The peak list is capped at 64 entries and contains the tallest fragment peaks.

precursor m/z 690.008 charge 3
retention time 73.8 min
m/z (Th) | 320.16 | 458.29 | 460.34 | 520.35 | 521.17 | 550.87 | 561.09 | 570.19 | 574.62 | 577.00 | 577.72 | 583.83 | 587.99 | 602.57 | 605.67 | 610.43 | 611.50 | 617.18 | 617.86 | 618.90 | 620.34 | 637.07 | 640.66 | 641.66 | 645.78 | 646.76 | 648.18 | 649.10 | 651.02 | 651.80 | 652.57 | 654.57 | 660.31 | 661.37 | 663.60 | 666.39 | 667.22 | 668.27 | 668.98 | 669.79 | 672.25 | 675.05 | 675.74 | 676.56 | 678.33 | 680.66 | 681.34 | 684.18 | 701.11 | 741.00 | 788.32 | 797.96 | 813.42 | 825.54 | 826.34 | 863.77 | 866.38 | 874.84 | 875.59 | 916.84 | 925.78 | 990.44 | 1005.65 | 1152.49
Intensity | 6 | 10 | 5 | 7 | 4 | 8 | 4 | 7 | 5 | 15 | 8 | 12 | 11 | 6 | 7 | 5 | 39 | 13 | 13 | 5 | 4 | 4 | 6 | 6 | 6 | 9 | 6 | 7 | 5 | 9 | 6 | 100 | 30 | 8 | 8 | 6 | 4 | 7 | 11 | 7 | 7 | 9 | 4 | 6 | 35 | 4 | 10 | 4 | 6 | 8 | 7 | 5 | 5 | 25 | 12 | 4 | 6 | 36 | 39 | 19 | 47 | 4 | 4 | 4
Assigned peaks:
320.16 → y3
570.19 → y5
788.32 → y7
458.29 → b2
668.27 → b4
577.00 → b8++
825.54 → b12++
874.84 → b13++
925.78 → b14++
741.00 → b11-H2O++
Peptide: (+229.16)-EVPLENQLQSMEVTEA, carrying a sodium ion in place of a proton (+21.982 Da) at an undetermined site (confidence 40%)
Precursor neutral mass: 2067.002 Da

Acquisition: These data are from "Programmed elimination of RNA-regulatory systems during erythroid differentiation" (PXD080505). The study covers Homo sapiens and Mus musculus. The sample: material: sorted blood reticulocytes; method: TMT multiplexed, SPS-MS3 with FAIMS; fraction: BPRP fraction 06. Proteolysis: trypsin. Ions fragmented via CID. MS2 resolution: low (0.5 m/z tolerance).